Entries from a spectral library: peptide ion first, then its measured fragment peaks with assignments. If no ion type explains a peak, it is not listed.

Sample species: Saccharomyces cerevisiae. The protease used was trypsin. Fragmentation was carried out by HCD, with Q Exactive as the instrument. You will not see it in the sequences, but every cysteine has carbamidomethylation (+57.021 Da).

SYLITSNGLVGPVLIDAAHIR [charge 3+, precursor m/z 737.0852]
[136.075,25] imm Y
[143.117,7] internal GL-CO
[169.133,8] internal PV-CO
[171.112,3] internal GL
[175.118,19] y1
[187.143,5] internal IT-CO
[197.127,6] internal PV
[199.179,11] internal LI-CO
[215.138,10] internal IT
[223.106,85] a2
[227.174,6] internal LI
[251.101,100] b2
[254.148,7] internal VGP
[259.103,8] internal SNG
[285.154,9] internal NGL
[288.201,6] y2
[310.211,3] internal PVL
[360.149,5] internal TSNG
[364.184,52] b3
[367.232,3] internal LVGP
[372.187,6] internal SNGL
[425.259,7] y3
[477.268,6] b4
[496.296,8] y4
[552.825,11] y10++
[567.334,33] y5
[581.338,13] y11++
[630.871,7] y12++
[631.373,9] y12++ isotope
[682.360,26] y6
[795.443,25] y7
[866.983,7] y17++
[908.528,19] y8
[1007.594,6] y9
[1104.649,38] y10
[1161.668,75] y11
[1260.740,34] y12
Confidence: 0.99

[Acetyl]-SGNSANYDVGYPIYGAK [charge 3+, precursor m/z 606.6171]
[129.102,23] y1-H2O
[130.086,5] y1-NH3
[136.075,100] imm Y
[147.112,11] y1
[201.123,16] y2-NH3
[257.159,4] y3-H2O
[258.144,18] y3-NH3
[275.170,31] y3
[324.688,14] y6++
[370.135,9] b4-H2O
[388.145,10] b4
[438.233,25] y4
[441.172,4] b5-H2O
[551.316,9] y5
[648.371,50] y6
[811.434,4] y7
[868.453,25] y8
[967.524,4] y9
Confidence: 0.99

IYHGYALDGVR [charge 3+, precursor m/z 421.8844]
[129.101,11] internal GV-CO
[136.075,13] imm Y
[157.096,2] internal GV
[158.091,12] y1-NH3
[175.118,36] y1
[195.086,10] internal HG
[201.122,7] internal LD-CO
[229.116,3] internal LD
[273.132,5] internal YH-CO
[274.185,4] y2
[301.127,20] internal YH
[314.179,5] y3-NH3
[331.206,100] y3
[358.148,12] internal YHG
[396.200,3] b3-H2O
[414.210,10] b3
[428.222,7] y4-H2O
[429.182,9] internal HGYA
[429.207,4] y4-NH3
[446.232,68] y4
[471.231,8] b4
[494.251,4] y9++
[521.209,5] internal YHGY
[559.314,14] y5
[606.298,11] a5
[630.351,5] y6
[634.293,12] b5
[677.336,8] a6
[705.330,27] b6
[850.434,7] y8
Confidence: 0.90